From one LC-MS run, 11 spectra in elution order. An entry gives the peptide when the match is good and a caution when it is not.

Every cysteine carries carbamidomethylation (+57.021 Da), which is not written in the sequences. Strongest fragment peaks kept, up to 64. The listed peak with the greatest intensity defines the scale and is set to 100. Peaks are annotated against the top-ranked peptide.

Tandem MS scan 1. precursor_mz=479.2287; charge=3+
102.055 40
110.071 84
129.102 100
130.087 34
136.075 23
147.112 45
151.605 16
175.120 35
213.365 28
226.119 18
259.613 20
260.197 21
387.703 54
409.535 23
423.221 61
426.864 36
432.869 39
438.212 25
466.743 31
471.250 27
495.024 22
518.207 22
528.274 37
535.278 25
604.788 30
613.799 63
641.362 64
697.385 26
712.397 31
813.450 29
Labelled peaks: none
Shortlist: not identified

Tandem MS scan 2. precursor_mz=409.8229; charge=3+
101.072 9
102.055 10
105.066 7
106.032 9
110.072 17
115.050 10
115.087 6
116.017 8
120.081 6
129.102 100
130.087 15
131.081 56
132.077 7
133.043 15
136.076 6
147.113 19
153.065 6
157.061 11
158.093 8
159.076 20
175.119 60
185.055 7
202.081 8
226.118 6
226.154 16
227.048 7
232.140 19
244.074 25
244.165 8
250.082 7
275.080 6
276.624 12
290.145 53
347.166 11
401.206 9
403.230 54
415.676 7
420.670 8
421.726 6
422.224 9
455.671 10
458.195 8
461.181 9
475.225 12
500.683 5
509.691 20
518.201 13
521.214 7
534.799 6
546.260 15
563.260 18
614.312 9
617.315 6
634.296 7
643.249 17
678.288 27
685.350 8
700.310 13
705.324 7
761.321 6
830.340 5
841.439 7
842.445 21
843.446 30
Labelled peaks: none
Shortlist: none found

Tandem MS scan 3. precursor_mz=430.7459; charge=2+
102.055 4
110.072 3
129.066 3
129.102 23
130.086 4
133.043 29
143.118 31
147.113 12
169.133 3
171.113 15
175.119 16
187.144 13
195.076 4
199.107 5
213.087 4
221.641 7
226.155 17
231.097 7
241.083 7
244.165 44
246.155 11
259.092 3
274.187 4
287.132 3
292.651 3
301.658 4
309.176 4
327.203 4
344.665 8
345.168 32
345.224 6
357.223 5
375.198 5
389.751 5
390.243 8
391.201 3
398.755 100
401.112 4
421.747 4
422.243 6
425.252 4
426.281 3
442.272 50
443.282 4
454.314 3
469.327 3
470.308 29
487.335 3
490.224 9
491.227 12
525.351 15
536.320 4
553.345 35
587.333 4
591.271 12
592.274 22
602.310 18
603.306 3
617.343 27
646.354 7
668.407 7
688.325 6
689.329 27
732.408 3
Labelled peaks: none
Shortlist: not identified

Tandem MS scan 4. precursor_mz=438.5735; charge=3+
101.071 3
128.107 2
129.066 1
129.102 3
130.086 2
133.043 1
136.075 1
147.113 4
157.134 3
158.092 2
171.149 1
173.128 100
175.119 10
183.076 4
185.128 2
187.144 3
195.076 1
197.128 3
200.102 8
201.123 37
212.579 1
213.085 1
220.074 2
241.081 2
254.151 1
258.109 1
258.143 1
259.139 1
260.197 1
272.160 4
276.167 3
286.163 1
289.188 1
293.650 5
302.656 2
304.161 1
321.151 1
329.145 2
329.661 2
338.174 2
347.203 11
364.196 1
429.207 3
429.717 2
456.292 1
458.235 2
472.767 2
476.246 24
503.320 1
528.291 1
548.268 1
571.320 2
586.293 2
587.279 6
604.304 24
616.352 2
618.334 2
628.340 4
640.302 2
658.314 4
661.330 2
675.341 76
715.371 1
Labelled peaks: none
Shortlist: no reliable match
Some peaks fit a peptide that may have been co-isolated: SLAQEATR, 2+, precursor 438.23. Ions: y_1 = 175.119 | b_2 = 201.123 | b_3 = 272.160 | y_2 = 276.167 | y_3 = 347.203 | y_4 = 476.246 | y_5 = 604.304 | y_6 = 675.341

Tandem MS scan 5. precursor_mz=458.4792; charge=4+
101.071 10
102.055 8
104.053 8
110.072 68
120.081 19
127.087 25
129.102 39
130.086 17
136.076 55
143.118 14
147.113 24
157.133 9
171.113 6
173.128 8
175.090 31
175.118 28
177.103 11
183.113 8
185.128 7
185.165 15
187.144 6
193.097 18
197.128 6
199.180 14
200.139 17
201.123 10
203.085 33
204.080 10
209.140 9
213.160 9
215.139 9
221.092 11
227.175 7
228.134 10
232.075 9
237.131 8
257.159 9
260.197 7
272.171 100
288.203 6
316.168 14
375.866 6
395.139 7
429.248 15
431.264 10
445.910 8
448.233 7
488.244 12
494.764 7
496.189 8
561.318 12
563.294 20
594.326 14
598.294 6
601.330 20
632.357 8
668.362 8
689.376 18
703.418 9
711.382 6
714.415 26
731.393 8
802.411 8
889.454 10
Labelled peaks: none
Shortlist: no reliable match

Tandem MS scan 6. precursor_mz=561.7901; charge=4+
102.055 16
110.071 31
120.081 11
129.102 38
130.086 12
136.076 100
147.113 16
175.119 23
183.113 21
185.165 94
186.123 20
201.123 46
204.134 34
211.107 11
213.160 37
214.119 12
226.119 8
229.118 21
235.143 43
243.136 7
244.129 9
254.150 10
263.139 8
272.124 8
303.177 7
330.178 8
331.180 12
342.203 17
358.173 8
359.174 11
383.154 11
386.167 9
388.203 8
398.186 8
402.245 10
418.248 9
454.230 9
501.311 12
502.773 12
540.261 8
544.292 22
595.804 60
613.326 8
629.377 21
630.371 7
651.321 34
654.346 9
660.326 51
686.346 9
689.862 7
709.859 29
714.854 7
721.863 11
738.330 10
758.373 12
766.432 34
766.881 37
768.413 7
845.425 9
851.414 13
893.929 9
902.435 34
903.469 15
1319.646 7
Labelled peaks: none
Shortlist: no confident match

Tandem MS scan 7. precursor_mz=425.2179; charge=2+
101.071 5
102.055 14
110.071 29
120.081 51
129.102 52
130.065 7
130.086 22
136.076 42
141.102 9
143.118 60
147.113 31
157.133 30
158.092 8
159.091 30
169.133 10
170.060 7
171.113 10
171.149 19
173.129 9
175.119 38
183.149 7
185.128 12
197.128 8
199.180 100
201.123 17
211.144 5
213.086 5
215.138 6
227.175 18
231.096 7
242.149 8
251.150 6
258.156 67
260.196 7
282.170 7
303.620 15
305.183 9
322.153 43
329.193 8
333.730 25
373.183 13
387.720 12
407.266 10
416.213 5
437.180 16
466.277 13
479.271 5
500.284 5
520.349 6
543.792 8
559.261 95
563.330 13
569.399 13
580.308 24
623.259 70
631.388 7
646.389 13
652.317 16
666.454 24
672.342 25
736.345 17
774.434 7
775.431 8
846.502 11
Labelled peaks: none
Shortlist: no confident match

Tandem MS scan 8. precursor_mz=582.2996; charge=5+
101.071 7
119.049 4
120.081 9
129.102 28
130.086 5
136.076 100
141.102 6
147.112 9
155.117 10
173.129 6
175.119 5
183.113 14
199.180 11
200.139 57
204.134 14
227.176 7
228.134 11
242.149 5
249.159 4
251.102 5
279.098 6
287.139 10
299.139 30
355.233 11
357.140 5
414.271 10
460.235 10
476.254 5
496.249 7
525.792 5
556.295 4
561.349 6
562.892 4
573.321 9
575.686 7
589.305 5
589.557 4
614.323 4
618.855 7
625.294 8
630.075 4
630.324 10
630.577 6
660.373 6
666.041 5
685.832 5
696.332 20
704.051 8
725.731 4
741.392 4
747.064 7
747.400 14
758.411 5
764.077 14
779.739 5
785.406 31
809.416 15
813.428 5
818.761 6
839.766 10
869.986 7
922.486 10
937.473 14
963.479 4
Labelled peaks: imm Q = 101.071 | y_1-18 = 129.102 | y_1-17 = 130.086 | imm Y = 136.076 | y_1 = 147.112 | a_2 = 200.139 | y_2 = 204.134 | b_2 = 228.134 | LQ internal = 242.149 | YD-28 internal = 251.102 | YD internal = 279.098 | y_4 = 414.271 | y_10^2 = 561.349 | y_11^2 = 618.855 | y_18^3 = 704.051 | y_19^3 = 747.064 | y_19^3 isotope = 747.400 | y_20^3 = 785.406 | y_21^3 = 839.766 | y_15^2 = 869.986
Shortlist: {"NLYYDEDQKLNM[Oxidation]KDNVRPLQPLGK": "99%"}
Molecular formula: C127H203N35O41S; Precursor mass error: +0.7 ppm; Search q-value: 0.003; Species: Mus musculus

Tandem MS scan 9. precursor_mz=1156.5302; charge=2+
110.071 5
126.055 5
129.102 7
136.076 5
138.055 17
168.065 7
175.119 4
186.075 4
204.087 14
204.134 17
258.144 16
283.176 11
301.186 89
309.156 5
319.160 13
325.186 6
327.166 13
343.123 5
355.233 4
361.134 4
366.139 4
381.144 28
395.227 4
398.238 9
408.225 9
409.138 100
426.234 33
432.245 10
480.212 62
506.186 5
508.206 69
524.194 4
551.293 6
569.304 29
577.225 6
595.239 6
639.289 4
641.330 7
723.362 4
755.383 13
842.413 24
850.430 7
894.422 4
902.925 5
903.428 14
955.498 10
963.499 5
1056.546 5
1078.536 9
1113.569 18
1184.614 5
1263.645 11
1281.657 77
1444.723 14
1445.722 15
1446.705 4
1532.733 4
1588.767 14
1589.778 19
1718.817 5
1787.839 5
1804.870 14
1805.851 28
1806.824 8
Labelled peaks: none
Shortlist: no reliable match

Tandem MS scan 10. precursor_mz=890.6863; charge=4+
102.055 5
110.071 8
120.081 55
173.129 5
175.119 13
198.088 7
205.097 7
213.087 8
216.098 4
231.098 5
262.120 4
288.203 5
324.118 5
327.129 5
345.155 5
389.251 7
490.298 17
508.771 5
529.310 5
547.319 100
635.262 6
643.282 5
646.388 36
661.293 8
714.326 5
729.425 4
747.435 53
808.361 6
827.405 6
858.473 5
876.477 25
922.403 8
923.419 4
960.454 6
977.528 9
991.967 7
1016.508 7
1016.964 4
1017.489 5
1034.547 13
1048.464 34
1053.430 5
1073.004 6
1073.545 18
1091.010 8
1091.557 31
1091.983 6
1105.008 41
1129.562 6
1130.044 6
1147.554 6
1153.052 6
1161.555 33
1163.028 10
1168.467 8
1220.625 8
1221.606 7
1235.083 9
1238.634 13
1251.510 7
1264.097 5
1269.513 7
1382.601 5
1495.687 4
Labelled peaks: imm E = 102.055 | imm H = 110.071 | imm F = 120.081 | y_1 = 175.119 | GGT-18 internal = 198.088 | FG internal = 205.097 | DP internal = 213.087 | GGT internal = 216.098 | TE internal = 231.098 | FN internal = 262.120 | y_2 = 288.203 | b_3 = 324.118 | y_3 = 389.251 | y_4 = 490.298 | y_10-18^2 = 508.771 | y_5-18 = 529.310 | y_5 = 547.319 | b_11^2 = 635.262 | b_6-18 = 643.282 | y_6 = 646.388 | b_6 = 661.293 | y_7-18 = 729.425 | y_7 = 747.435 | b_7 = 808.361 | y_8 = 876.477 | b_8 = 922.403 | y_9 = 977.528 | y_10 = 1034.547 | b_18^2 = 1048.464 | b_19^2 = 1105.008 | b_20^2 = 1161.555 | b_10 = 1168.467 | y_12-18 = 1220.625 | y_12-17 = 1221.606 | b_21^2 = 1235.083 | y_12 = 1238.634 | b_11-18 = 1251.510 | b_11 = 1269.513 | b_12 = 1382.601 | b_13 = 1495.687
Shortlist: {"[Gln->pyro-Glu]-QDPLSHFNMDTLLM[Oxidation]TTHNLLFGGTETVGTTLR": "99%"}
Molecular formula: C155H243N41O51S2; Precursor mass error: +1.1 ppm; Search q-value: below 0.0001; Species: Mus musculus

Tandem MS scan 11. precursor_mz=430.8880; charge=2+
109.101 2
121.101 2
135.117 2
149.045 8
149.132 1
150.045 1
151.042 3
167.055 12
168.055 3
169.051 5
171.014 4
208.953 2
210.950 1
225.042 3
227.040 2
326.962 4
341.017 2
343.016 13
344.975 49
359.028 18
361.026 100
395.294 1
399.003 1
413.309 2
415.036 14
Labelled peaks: none
Shortlist: unidentified

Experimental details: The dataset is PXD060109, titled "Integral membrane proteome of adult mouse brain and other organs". This sample is of Mus musculus origin. The peptides come from proteins digested with trypsin.